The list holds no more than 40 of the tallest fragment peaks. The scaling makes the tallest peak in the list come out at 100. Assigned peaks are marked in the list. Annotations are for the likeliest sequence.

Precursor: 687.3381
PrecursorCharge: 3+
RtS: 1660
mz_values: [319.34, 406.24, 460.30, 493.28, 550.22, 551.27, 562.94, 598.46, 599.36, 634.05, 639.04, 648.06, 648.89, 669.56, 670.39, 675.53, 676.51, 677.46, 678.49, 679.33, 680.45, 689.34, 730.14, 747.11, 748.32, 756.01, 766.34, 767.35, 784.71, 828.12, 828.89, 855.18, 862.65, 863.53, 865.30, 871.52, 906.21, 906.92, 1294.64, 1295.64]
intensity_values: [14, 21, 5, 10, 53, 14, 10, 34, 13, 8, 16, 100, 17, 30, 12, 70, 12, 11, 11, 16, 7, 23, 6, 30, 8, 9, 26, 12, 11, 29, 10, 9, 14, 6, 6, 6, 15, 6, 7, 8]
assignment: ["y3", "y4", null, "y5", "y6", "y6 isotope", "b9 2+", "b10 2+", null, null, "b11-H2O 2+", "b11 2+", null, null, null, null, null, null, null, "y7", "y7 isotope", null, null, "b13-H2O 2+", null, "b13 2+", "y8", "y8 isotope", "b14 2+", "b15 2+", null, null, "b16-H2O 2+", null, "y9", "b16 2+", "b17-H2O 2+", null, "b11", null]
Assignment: QLLQQQQQEAVSEGSSSGR
Chance of being right: 0.90
Modifications: none; Calculated mass: 2058.9930 Da; Mass error: -0.3 ppm; Share of listed intensity explained: 63%; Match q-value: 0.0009; Species: Homo sapiens; Precursor neutral mass: 2058.992 Da; Specificity: one end was not made by the enzyme

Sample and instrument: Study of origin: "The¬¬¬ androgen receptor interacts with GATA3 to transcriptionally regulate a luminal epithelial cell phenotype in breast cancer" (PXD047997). The sample comes from Homo sapiens. The sample: material: breast cancer cell line chromatin; extract: chromatin immunoprecipitation (RIME). Enzymatic digestion was performed using trypsin. Measured on LTQ Orbitrap Velos (CID). Fragment masses are of low resolution, good to about 0.5 m/z.